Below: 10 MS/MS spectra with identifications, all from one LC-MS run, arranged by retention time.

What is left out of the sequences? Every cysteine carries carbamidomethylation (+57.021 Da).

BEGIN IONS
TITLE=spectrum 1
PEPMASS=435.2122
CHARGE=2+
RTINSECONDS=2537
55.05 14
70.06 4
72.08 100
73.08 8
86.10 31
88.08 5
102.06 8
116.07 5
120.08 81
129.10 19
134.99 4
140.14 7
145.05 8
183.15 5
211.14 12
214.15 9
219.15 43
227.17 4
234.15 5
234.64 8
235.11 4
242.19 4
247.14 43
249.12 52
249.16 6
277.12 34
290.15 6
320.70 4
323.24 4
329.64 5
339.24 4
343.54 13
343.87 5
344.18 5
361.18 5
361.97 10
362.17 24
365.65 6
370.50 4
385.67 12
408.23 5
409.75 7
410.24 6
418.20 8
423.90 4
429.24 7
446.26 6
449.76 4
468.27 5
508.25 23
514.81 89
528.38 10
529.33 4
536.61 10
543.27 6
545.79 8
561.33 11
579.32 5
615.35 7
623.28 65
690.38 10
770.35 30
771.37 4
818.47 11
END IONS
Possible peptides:
* VFDFADR (95%)
Elemental formula: C40H56N10O12 | Order taken from the database: D6-R7
Peak annotations: {"72.08": "imm V", "73.08": "imm V+i", "120.08": "imm F", "219.15": "a_2", "247.14": "b_2", "290.15": "y_2", "361.18": "y_3", "362.17": "b_3", "508.25": "y_4", "623.28": "y_5", "770.35": "y_6"}

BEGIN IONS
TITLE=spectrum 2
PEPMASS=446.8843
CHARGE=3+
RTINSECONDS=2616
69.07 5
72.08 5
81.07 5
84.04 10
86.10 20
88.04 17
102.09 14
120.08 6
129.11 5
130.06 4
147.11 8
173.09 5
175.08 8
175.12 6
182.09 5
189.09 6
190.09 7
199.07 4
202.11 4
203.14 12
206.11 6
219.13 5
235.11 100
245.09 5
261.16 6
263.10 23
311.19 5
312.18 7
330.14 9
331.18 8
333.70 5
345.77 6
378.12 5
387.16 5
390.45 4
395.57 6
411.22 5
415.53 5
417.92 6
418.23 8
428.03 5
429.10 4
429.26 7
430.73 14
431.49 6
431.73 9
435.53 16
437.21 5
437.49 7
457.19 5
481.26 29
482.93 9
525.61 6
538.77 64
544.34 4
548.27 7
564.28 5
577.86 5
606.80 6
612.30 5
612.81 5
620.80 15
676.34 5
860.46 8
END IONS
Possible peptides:
* DFDTAIQHYTK (99%)
Elemental formula: C60H87N15O20 | Order taken from the database: A5-I6, Q7-H8, Y9-T10
Peak annotations: {"84.04": "imm Q-NH3", "86.10": "imm L/I", "120.08": "imm F", "147.11": "y_1", "173.09": "int(TA)", "206.11": "y_3²⁺", "235.11": "a_2", "245.09": "b_2-H2O", "263.10": "b_2", "411.22": "y_3", "430.73": "y_7²⁺", "481.26": "y_8²⁺", "538.77": "y_9²⁺", "612.30": "y_10²⁺", "676.34": "y_5", "860.46": "y_7"}

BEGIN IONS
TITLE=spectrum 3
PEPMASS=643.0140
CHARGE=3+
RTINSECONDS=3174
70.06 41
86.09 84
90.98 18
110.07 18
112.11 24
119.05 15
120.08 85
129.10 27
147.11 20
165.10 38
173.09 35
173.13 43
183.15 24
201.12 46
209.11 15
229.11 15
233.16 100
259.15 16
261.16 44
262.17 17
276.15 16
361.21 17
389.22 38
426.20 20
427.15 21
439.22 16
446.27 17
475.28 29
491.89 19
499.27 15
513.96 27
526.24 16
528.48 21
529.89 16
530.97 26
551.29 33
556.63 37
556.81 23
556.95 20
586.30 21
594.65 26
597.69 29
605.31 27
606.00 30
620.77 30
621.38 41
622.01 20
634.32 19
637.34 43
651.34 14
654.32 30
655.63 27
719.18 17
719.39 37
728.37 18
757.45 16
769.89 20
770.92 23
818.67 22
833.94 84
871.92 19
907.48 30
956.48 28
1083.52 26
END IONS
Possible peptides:
* IFGATHAINALKEDAVEK (90%)
Elemental formula: C86H139N23O27 | Order taken from the database: G3-A4, H6-E17
Peak annotations: {"86.09": "imm L/I", "110.07": "imm H", "120.08": "imm F", "129.10": "y_1-H2O", "147.11": "y_1", "233.16": "a_2", "261.16": "b_2", "389.22": "b_4", "637.34": "parent-NH3³⁺", "719.39": "y_13²⁺", "833.94": "y_16²⁺", "907.48": "y_17²⁺"}

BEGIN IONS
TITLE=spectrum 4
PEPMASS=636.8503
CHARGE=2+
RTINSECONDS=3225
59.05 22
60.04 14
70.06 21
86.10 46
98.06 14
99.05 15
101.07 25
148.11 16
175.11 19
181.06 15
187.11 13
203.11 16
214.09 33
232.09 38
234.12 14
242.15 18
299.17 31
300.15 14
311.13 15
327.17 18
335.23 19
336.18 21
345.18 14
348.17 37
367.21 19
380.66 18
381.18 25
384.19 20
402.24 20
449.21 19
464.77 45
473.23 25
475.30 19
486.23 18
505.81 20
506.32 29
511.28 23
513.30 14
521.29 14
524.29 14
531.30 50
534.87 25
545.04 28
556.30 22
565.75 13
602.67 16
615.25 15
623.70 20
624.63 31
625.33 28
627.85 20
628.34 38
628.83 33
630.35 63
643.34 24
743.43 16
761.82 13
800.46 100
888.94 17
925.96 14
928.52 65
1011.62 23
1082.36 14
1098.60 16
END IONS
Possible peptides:
* GSSLQGIVEQVR (99%)
Elemental formula: C53H93N17O19 | Order taken from the database: G1-S3, V8-E9, Q10-V11
Peak annotations: {"60.04": "imm S", "86.10": "imm L/I", "101.07": "imm Q", "232.09": "b_3", "327.17": "b_4-H2O", "345.18": "b_4", "402.24": "y_3", "464.77": "y_8²⁺", "625.33": "b_7-H2O", "627.85": "parent-H2O²⁺", "628.34": "parent-NH3²⁺", "630.35": "y_5", "643.34": "b_7", "743.43": "y_6", "800.46": "y_7", "928.52": "y_8", "1098.60": "b_11"}

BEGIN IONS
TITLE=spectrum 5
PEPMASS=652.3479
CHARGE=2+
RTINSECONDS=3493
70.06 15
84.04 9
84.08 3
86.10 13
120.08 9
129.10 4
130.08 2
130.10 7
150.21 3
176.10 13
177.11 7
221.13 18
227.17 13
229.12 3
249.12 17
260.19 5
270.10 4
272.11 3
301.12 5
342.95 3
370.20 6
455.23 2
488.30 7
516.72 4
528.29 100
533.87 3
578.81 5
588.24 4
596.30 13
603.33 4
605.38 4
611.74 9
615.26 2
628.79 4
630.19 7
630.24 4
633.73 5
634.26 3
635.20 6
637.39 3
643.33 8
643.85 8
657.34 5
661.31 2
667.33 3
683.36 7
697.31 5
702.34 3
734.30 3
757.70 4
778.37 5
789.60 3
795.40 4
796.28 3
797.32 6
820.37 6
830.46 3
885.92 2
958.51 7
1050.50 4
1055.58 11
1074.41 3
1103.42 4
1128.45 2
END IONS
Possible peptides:
* FTPQDLNVEIK (99%)
Elemental formula: C59H94N14O19 | Order taken from the database: D5-L6, V8-K11
Peak annotations: {"70.06": "imm P", "84.04": "imm E-H2O", "86.10": "imm L/I", "120.08": "imm F", "130.08": "y_1-NH3", "221.13": "a_2", "229.12": "int(DL)", "249.12": "b_2", "488.30": "y_4", "528.29": "y_9²⁺", "578.81": "y_10²⁺", "643.33": "parent-H2O²⁺", "702.34": "b_6", "830.46": "y_7", "958.51": "y_8", "1055.58": "y_9"}

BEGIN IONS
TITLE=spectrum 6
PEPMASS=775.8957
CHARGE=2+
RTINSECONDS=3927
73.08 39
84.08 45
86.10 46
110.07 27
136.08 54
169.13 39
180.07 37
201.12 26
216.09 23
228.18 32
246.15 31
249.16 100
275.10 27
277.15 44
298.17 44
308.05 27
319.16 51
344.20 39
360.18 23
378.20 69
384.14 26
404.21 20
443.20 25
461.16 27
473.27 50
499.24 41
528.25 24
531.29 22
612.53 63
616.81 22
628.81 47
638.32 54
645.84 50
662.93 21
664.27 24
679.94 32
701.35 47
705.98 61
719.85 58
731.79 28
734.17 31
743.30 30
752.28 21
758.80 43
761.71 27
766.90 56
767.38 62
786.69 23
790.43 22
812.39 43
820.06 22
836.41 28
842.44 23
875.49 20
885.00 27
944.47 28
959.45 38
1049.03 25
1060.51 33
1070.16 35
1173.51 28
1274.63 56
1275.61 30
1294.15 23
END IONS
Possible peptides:
* LYTLTFDLGHAGDK (90%)
Elemental formula: C71H107N17O22 | Order taken from the database: L1-Y2, D7-A11, G12-K14
Peak annotations: {"86.10": "imm L/I", "136.08": "imm Y", "249.16": "a_2", "277.15": "b_2", "319.16": "y_3", "360.18": "b_3-H2O", "378.20": "b_3", "473.27": "b_4-H2O", "616.81": "b_11²⁺", "628.81": "y_12-H2O²⁺", "766.90": "parent-H2O²⁺", "767.38": "parent-NH3²⁺", "812.39": "y_8", "836.41": "b_7-H2O", "959.45": "y_9", "1060.51": "y_10", "1274.63": "y_12"}

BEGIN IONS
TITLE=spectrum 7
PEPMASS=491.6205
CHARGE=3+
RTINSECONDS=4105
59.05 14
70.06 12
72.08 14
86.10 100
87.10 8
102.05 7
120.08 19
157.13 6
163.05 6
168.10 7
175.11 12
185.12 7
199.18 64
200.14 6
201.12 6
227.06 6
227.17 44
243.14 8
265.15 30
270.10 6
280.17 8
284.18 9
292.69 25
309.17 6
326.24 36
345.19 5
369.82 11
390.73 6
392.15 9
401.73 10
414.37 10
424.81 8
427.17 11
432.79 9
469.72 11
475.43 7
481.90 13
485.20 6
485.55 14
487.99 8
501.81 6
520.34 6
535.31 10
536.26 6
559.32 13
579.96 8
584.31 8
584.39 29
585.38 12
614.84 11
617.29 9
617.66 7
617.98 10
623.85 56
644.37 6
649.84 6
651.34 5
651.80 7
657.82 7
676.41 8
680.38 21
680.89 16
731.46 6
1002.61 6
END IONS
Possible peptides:
* LLEDSLAFPALKR (99%)
Elemental formula: C68H113N17O19 | Order taken from the database: S5-A7, P9-R13
Peak annotations: {"70.06": "imm P", "86.10": "imm L/I", "87.10": "imm L/I+i", "120.08": "imm F", "199.18": "a_2", "200.14": "y_3-NH3²⁺", "227.17": "b_2", "284.18": "y_5-NH3²⁺", "292.69": "y_5²⁺", "501.81": "y_9²⁺", "559.32": "y_10²⁺", "584.39": "y_5", "614.84": "y_11-H2O²⁺", "623.85": "y_11²⁺", "680.38": "y_12²⁺", "731.46": "y_6", "1002.61": "y_9"}

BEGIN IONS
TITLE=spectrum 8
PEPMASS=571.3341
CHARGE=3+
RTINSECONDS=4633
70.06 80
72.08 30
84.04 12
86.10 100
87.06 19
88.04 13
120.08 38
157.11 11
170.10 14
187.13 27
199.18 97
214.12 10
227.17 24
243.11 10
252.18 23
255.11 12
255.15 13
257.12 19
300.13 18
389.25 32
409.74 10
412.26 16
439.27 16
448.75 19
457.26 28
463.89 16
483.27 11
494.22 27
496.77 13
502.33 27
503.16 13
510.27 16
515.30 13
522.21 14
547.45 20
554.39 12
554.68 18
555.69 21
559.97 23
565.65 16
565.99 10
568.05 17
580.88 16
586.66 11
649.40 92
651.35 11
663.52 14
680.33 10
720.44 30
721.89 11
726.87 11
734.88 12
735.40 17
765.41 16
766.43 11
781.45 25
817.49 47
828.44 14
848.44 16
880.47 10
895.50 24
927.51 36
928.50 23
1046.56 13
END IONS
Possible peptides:
* LIGQAIANNPAFITLR (90%)
Elemental formula: C78H130N22O21 | Order taken from the database: G3-N8, T14-R16
Peak annotations: {"70.06": "imm P", "84.04": "imm Q-NH3", "86.10": "imm L/I", "87.06": "imm N", "120.08": "imm F", "199.18": "a_2", "227.17": "b_2", "300.13": "int(ANN)", "389.25": "y_3", "457.26": "y_8-H2O²⁺", "502.33": "y_4", "565.65": "parent-NH3³⁺", "649.40": "y_5", "720.44": "y_6", "734.88": "y_14-NH3²⁺", "781.45": "b_8", "817.49": "y_7", "895.50": "b_9", "1046.56": "b_11-NH3"}

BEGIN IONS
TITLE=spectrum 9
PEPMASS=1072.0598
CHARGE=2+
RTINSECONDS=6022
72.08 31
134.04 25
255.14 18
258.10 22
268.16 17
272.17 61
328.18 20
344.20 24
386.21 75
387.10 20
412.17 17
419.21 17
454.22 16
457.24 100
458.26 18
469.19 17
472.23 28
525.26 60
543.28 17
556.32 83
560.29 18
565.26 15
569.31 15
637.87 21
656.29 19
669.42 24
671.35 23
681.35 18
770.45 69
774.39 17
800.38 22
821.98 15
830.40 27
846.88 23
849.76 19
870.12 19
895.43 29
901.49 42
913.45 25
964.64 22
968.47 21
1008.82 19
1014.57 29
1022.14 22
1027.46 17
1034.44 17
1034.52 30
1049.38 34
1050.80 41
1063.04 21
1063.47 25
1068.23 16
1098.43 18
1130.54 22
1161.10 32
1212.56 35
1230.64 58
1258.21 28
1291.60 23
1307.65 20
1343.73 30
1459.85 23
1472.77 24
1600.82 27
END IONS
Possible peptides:
* AGELTAQELDTLMTIVANPR (99%)
Elemental formula: C91H155N25O32S | Order taken from the database: A1-A6, D10-T11, P19-R20
Peak annotations: {"72.08": "imm V", "255.14": "y_2-NH3", "272.17": "y_2", "386.21": "y_3", "457.24": "y_4", "525.26": "b_6-H2O", "543.28": "b_6", "556.32": "y_5", "669.42": "y_6", "671.35": "b_7", "770.45": "y_7", "800.38": "b_8", "895.43": "b_9-H2O", "901.49": "y_8", "913.45": "b_9", "1014.57": "y_9", "1063.04": "parent-H2O²⁺", "1230.64": "y_11", "1343.73": "y_12", "1472.77": "y_13", "1600.82": "y_14"}

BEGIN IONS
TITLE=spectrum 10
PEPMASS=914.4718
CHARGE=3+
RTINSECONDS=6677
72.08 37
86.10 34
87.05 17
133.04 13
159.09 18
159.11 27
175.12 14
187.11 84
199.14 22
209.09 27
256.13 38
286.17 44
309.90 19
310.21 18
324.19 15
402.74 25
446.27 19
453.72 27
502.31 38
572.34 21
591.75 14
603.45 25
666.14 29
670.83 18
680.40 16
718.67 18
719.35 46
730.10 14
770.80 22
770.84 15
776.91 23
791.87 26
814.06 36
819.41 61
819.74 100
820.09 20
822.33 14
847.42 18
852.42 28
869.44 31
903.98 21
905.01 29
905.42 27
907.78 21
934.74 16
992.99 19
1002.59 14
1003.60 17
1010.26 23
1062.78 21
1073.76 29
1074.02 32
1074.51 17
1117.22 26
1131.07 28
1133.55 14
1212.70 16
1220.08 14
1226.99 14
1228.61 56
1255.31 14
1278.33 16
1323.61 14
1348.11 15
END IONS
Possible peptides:
* SVVPVLYDWLSNHNLVWPSLSCR (90%)
Elemental formula: C126H189N33O34S | Order taken from the database: S1-V2, P4-L6, Y7-L15, P18-C22
Peak annotations: {"72.08": "imm V", "86.10": "imm L/I", "87.05": "imm N", "133.04": "imm C(cam)", "159.09": "imm W", "159.11": "a_2", "175.12": "y_1", "187.11": "b_2", "286.17": "b_3", "310.21": "int(PVL)", "719.35": "y_6", "869.44": "b_15²⁺", "905.42": "y_7", "1074.02": "y_17²⁺", "1220.08": "y_20-NH3²⁺", "1228.61": "y_20²⁺"}

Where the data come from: Origin (species): Morus alba. The proteins were cleaved with trypsin. Acquired on 6550 iFunnel Q-TOF LC/MS with CID.